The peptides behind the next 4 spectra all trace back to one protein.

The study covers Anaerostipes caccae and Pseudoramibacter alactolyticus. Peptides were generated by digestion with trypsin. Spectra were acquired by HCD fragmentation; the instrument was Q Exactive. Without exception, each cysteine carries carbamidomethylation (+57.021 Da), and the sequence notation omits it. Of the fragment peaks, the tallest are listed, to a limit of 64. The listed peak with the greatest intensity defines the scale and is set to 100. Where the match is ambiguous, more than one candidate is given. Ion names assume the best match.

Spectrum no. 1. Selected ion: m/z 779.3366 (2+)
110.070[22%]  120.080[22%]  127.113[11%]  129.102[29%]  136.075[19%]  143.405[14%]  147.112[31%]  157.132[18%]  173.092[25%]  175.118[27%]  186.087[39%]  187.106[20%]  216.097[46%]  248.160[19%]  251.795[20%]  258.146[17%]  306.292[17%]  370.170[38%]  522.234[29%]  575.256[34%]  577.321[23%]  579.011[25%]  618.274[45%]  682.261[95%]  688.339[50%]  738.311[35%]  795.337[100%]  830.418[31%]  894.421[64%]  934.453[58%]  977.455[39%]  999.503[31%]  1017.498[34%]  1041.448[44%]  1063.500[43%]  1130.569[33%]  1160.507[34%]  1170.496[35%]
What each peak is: 795.337 (y6), 682.261 (y5), 894.421 (y7), 1041.448 (y8), 977.455 (y8-CH4SO), 370.170 (b4-H2O), 1170.496 (y9), 830.418 (y7-CH4SO), 522.234 (y4), 175.118 (y1), 173.092 (b2)
Putative peptide: ATNTEM[+15.9949]VICEM[+15.9949]AR
Assignment confidence: high, 99%
Other contenders: none

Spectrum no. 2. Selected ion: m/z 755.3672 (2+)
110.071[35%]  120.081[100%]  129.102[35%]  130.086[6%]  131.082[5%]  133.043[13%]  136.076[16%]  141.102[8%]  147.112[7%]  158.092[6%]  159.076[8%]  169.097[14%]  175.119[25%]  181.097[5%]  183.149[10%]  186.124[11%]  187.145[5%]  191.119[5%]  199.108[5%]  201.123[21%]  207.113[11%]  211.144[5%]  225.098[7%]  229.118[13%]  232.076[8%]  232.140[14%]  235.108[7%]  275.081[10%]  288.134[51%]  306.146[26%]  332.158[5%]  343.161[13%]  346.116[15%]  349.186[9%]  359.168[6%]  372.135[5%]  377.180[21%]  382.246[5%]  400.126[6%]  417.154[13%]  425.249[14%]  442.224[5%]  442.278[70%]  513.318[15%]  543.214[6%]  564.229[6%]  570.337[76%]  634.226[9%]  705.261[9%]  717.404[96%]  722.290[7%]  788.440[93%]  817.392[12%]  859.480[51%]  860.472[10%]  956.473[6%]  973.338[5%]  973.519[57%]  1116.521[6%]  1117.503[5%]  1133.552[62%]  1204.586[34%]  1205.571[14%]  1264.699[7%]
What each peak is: 120.081 (imm(F)), 717.404 (y7), 788.440 (y8), 570.337 (y6), 442.278 (y4), 1133.552 (y11), 973.519 (y10), 859.480 (y9), 288.134 (b3-H2O), 1204.586 (y12), 306.146 (b3), 175.119 (y1), 377.180 (b4), 513.318 (y5), 346.116 (int ACN), 232.140 (y2), 169.097 (int AP), 425.249 (y4-NH3), 417.154 (int ACNA), 133.043 (imm(C(cam))), 207.113 (int SF-CO), 183.149 (int PI-CO), 275.081 (int CN), 349.186 (a4), 705.261 (b7-NH3), 634.226 (b6-NH3), 232.076 (int AC), 141.102 (int AP-CO), 159.076 (b2), 722.290 (b7), 235.108 (int SF), 158.092 (y1-NH3), 1116.521 (y11-NH3), 359.168 (b4-H2O), 211.144 (int PI), 131.082 (a2)
Putative peptide: ASFACNAAFGAPIGR
Assignment confidence: high, 99%
Other contenders: none

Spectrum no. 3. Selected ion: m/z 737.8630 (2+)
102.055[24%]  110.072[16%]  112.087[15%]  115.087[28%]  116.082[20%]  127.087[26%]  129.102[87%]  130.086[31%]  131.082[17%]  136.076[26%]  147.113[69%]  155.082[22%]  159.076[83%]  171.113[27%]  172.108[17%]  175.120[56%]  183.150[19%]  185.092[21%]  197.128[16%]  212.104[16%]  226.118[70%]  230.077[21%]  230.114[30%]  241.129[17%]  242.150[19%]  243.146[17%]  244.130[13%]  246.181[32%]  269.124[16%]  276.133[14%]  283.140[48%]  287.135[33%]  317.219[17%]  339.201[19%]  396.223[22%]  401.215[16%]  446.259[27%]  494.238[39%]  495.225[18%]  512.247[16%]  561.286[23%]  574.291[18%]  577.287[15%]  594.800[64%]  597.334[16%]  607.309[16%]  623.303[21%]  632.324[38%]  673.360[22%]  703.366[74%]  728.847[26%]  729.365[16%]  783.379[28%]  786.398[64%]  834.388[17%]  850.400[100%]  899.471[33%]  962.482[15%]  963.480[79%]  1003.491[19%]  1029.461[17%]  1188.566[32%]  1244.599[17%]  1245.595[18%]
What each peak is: 850.400 (y8), 129.102 (y1-H2O), 159.076 (b2), 963.480 (y9), 703.366 (y7), 226.118 (int PQ), 147.113 (y1), 594.800 (y11++), 786.398 (y8-CH4SO), 283.140 (int GPQ), 494.238 (b6-H2O), 632.324 (y6), 287.135 (b4), 246.181 (y2), 130.086 (y1-NH3), 230.114 (b3), 171.113 (int AV), 446.259 (y4), 728.847 (prec-H2O++), 127.087 (int GP-CO), 102.055 (imm(E)), 561.286 (y5), 396.223 (int GPQI), 155.082 (int GP), 623.303 (y12++), 242.150 (int QI), 339.201 (int PQI), 1245.595 (y12), 495.225 (b6-NH3), 317.219 (y3), 1029.461 (b11), 131.082 (a2), 607.309 (b7-H2O), 212.104 (b3-H2O), 512.247 (b6), 269.124 (b4-H2O)
Putative peptide: TGAGPQIM[+15.9949]AADEAVK
Assignment confidence: high, 99%
Other contenders: none

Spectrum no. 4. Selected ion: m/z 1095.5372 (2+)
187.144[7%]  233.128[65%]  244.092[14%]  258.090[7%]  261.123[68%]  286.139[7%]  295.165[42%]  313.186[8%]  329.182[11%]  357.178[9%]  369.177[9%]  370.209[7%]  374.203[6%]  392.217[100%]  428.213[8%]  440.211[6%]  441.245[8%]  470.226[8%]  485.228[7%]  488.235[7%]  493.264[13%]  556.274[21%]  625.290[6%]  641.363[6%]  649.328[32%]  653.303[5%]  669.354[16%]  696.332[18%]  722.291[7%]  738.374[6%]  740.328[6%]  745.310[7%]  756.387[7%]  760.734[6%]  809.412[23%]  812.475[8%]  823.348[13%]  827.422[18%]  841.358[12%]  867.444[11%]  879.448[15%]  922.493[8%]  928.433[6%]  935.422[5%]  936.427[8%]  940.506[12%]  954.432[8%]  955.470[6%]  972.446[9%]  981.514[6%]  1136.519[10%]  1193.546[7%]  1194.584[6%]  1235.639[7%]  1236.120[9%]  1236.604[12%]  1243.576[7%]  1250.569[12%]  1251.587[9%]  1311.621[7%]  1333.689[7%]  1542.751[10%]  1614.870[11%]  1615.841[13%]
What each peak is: 392.217 (y3), 261.123 (int PY), 233.128 (int PY-CO), 295.165 (y2), 809.412 (b9-H2O), 556.274 (b6), 827.422 (b9), 669.354 (b7), 879.448 (y8), 244.092 (b3), 493.264 (y4), 1250.569 (y12), 940.506 (b10), 329.182 (a4), 1136.519 (y10), 357.178 (b4), 313.186 (int IQA), 922.493 (b10-H2O), 488.235 (int PSTTT), 1311.621 (b14), 1193.546 (y11), 286.139 (int PST), 370.209 (int AGIQ), 756.387 (b8), 258.090 (int PC), 641.363 (a7), 374.203 (y3-H2O), 738.374 (b8-H2O)
Putative peptide: DAGIQALSALGGPCPSTTTPYI
Assignment confidence: high, 99%
Other contenders: none

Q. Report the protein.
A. BMC domain protein (HMP0721_2479, E6MKE3, Pseudoramibacter alactolyticus).

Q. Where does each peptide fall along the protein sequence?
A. TGAGPQIMAADEAVK (78-92), ATNTEMVICEMAR (93-105), ASFACNAAFGAPIGR (161-175), DAGIQALSALGGPCPSTTTPYI (239-260).

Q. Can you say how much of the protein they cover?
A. 25% of the protein: 65 of 260 residues.